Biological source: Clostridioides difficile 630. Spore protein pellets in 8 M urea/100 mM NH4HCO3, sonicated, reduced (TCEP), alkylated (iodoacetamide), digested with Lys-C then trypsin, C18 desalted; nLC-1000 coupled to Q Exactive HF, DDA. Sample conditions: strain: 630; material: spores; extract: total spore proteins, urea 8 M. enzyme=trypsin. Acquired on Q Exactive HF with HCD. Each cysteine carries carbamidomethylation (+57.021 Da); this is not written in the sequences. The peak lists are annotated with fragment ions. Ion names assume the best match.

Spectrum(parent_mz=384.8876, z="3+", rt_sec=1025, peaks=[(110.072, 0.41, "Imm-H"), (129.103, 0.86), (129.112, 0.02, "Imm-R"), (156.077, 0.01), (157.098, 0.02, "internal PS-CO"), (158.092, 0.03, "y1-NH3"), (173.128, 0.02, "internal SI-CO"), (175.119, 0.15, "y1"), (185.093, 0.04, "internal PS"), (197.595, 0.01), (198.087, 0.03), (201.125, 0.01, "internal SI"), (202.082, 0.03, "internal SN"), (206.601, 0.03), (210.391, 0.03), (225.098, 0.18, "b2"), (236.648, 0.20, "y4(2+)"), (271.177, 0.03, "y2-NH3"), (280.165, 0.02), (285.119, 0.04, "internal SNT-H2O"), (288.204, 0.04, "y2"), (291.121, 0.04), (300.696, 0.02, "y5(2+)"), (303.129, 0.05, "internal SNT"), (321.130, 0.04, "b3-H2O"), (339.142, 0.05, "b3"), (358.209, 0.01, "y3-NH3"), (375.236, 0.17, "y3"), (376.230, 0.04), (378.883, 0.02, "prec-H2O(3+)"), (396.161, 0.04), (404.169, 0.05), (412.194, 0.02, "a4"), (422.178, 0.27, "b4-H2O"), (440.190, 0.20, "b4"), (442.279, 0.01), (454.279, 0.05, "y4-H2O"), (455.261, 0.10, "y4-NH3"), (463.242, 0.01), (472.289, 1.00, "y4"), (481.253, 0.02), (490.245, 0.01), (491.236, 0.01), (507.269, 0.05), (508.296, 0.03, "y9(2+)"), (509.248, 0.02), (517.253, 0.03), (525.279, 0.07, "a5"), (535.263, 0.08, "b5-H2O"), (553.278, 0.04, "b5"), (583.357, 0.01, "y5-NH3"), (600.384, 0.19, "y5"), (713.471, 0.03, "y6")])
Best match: HSNTIKPSIR
Probability: 99%
Competing matches: none
Mods: none
Formula: C49H85N17O15
Error: -0.1 ppm
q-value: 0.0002
Protein match: (R)-2-hydroxyisocaproyl-CoA dehydratase beta subunit (hadC, Q5U923)
Protein positions: 184-193
Precursor neutral mass: 1151.641 Da